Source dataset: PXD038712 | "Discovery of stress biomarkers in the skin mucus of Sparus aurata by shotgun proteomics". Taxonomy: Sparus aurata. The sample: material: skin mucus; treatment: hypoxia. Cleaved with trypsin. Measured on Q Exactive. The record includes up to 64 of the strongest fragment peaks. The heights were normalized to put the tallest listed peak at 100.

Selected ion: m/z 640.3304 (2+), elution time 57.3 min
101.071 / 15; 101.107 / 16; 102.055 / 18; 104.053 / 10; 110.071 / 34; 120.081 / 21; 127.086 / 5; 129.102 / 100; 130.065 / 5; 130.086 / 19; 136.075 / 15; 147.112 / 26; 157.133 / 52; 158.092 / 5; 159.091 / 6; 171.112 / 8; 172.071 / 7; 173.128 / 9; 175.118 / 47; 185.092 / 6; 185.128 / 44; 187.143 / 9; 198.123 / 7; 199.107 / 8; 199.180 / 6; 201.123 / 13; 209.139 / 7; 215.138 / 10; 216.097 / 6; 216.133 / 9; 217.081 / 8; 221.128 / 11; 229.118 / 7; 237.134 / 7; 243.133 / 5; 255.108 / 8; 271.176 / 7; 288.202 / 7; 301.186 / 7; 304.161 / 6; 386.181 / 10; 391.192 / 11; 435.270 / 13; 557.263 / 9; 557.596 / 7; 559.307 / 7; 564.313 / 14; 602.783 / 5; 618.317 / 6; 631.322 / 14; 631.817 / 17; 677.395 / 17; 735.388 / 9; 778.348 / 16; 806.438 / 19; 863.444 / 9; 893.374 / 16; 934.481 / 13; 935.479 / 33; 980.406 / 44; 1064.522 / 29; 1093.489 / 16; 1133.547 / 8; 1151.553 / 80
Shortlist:
* KSEEEIEFLR: 99%
Modified residues: none
Theoretical neutral mass: 1278.6456 Da
Matched intensity: 37%
Bond coverage: 9 of 9
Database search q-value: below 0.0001
Taxon: Sparus aurata
Neutral mass: 1278.646 Da
Fragment assignments: 1151.553 y9, 175.118 y1, 935.479 y7, 1064.522 y8, 120.081 immonium F, 806.438 y6, 102.055 immonium E, 677.395 y5, 631.817 precursor-NH3^2+, 101.107 a1, 564.313 y4, 631.322 precursor-H2O^2+, 435.270 y3, 216.133 b2, 199.107 b2-NH3, 1133.547 y9-H2O, 198.123 b2-H2O, 288.202 y2, 271.176 y2-NH3, 158.092 y1-NH3
Probably co-isolated: ALLSDC[Carbamidomethyl]NLSER, charge 2, m/z 639.31; its peaks: 185.128 b2, 304.161 y2, 391.192 y3, 618.317 y5, 778.348 y6, 893.374 y7, 980.406 y8, 1093.489 y9